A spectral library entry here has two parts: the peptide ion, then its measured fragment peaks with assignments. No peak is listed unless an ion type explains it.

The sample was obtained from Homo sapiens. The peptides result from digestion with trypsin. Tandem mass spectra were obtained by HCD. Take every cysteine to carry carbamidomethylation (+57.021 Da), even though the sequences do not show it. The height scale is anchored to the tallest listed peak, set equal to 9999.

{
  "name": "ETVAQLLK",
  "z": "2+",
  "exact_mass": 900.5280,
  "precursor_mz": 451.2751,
  "masses": [129.103, 130.087, 143.120, 147.114, 171.114, 173.129, 200.105, 201.126, 203.104, 213.089, 231.097, 242.190, 260.199, 299.173, 312.159, 313.190, 336.230, 373.286, 383.196, 400.223, 412.257, 484.318, 501.345, 555.357, 572.382, 671.454],
  "heights": [2331, 1276, 425, 2895, 331, 259, 679, 457, 689, 1716, 321, 394, 1980, 421, 1596, 1597, 477, 1607, 762, 462, 406, 536, 2477, 401, 9999, 4656],
  "ann": ["y1-H2O", "y1-NH3", "int VA-CO", "y1", "int VA", "int TV-CO", "int AQ", "int TV", "a2", "b2-H2O", "b2", "y2-H2O", "y2", "int VAQ", "b3-H2O", "int AQL", "y6²⁺", "y3", "b4-H2O", "int TVAQ", "int VAQL", "y4-NH3", "y4", "y5-NH3", "y5", "y6"]
}
Est. probability: 99%